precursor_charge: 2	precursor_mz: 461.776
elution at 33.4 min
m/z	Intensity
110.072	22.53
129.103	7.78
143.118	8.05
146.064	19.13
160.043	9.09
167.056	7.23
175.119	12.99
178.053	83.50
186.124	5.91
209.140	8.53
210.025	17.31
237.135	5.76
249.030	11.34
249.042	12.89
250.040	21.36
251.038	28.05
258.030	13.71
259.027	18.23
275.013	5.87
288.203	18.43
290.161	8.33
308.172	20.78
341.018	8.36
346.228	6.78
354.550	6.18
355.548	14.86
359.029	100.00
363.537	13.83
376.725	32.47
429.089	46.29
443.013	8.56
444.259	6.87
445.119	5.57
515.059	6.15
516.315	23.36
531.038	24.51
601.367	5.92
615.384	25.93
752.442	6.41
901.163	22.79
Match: GLHVVEIR
Est. probability: 0.99
Mods: none
Calculated monoisotopic mass: 921.5396 Da
Intensity explained: 25%
Cleavages seen: 5 of 7
Protein match: Small ribosomal subunit protein uS5m (MRPS5, P82675)
Protein positions: 367-374
Taxon: Homo sapiens
Measured neutral mass: 921.537 Da
Order taken from the database: G1-L2, V5-E6
Fragment assignments: 175.119 is y1 | 288.203 is y2 | 516.315 is y4 | 615.384 is y5 | 752.442 is y6 | 376.725 is y6^2+ | 308.172 is b3 | 290.161 is b3-18 | 143.118 is a2 | 110.072 is Imm-H

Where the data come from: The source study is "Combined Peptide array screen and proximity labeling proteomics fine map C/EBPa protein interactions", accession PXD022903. Species of origin: Homo sapiens. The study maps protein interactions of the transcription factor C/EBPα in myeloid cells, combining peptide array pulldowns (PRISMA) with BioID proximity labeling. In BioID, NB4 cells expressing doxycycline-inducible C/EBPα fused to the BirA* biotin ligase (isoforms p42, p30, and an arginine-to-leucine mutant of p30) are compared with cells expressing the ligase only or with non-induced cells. Recorded for this sample: strain: NB4; material: cells; genotype: BirA* ligase only (control); extract: neutravidin pulldown of biotinylated proteins; method: BioID, label-free DDA, Q Exactive HF-X. Enzyme used for proteolysis: trypsin. Which fragmentation method? HCD.